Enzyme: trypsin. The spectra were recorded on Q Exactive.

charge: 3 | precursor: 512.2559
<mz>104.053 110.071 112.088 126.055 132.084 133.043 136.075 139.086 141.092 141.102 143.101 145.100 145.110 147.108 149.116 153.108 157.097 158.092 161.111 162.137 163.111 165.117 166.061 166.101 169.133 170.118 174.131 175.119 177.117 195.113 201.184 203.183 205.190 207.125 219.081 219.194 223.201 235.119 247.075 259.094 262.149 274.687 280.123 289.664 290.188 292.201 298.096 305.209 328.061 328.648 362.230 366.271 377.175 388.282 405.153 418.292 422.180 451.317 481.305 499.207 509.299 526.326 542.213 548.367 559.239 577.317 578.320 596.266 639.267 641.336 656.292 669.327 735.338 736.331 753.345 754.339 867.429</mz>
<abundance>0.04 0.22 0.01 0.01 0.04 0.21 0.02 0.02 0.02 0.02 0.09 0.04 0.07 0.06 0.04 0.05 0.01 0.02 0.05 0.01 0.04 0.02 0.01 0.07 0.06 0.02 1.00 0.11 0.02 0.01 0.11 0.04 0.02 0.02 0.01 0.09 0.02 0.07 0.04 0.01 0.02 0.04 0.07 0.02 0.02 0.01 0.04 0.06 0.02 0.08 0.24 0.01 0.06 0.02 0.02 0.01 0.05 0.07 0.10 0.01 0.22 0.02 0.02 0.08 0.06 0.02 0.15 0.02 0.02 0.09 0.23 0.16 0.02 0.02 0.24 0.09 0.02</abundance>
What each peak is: 175.119 y1 +R; 262.149 y2 +S; 422.180 y3 +C(cam); 559.239 y4 +H; 280.123 y4 2+; 656.292 y5 +P; 328.648 y5 2+; 753.345 y6 +P; 377.175 y6 2+; 362.230 b1 +(itraq8)-G; 509.299 b2 +F; 669.327 b3 +C(cam); 158.092 y1-NH3; 405.153 y3-NH3; 542.213 y4-NH3; 639.267 y5-NH3; 735.338 y6-H2O; 481.305 a2; 641.336 a3; 110.071 imm. H; 112.088 imm. R-NH3; 133.043 imm. C(cam); 305.209 tag ion
Proposed sequence: (itraq8)-GFC(cam)LPPHC(cam)SR (prob. 0.99)
Modifications: an iTRAQ 8-plex tag on the N-terminus, carbamidomethylation on C3 and carbamidomethylation on C8
Molecular formula: C59[13C]7H103N20[15N]O17S2
Theoretical neutral mass: 1533.7487 Da
Mass error: -1.9 ppm
Explained intensity: 44%
Cleavages seen: 9 of 9
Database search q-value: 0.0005
Neutral mass: 1533.746 Da
Order taken from the database: none